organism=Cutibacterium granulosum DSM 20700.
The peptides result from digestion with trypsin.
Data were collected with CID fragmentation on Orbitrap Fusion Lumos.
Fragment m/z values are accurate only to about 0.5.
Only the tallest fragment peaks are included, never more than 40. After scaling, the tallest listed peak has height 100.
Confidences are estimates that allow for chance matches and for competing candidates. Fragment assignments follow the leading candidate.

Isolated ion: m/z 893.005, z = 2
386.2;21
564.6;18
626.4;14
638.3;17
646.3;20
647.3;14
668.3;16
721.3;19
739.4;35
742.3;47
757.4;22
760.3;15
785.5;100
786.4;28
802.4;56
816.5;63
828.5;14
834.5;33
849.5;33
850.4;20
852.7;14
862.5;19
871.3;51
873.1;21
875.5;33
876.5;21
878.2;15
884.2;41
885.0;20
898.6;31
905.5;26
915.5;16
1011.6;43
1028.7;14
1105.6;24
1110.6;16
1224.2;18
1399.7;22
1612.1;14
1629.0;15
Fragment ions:
386.2,y(3)
802.4,y(6)
915.5,y(7)
1028.7,y(8)
564.6,y(9)^2
757.4,b(8)
1399.7,b(13)
785.5,y(6)-NH3
1110.6,y(9)-NH3
739.4,b(8)-H2O
884.2,p-H2O^2
786.4,y(6)-NH3 iso1
Likeliest peptide: TAAALTEVILPYRPNR, good, 90%
Calculated monoisotopic mass: 1783.9945 Da; Backbone bonds with an ion: 5 of 15; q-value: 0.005; Residues whose order the peaks leave open: T1-E7, P11-R13, P14-R16